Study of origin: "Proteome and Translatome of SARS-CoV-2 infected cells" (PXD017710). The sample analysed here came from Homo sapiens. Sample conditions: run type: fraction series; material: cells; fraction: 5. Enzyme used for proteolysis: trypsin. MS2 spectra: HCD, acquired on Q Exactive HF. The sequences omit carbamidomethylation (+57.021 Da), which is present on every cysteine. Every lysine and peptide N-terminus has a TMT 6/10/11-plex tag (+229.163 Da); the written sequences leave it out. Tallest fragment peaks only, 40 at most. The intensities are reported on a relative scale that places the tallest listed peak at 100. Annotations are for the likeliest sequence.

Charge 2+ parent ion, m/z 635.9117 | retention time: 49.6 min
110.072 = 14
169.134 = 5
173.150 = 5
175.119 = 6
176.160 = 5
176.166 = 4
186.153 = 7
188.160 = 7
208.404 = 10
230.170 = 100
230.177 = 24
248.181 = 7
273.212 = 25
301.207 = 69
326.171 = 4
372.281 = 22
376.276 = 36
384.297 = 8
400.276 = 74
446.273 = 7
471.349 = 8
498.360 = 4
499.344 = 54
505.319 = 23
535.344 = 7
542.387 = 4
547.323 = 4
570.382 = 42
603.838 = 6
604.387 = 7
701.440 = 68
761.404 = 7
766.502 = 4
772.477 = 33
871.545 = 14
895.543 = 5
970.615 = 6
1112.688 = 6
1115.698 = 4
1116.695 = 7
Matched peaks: 230.17: intact tag, 273.21: a1+, 301.21: b1+, 326.17: int. PVE, 372.28: a2+, 376.28: y1+, 400.28: b2+, 471.35: a3+, 499.34: b3+, 505.32: y2+, 542.39: a4+, 570.38: b4+, 604.39: y3+, 701.44: y4+, 766.50: b6+, 772.48: y5+, 871.55: y6+, 895.54: b7+, 970.62: y7+
Candidate peptides:
- AVVAPVEK: 99%
PTMs: only the fixed ones | Elemental formula: C53[13C]8H105N11[15N]2O15 | Precursor mass error: +2.1 ppm | Matched intensity: 79% | Backbone bonds with an ion: 7 of 7 | Residues whose order the peaks leave open: none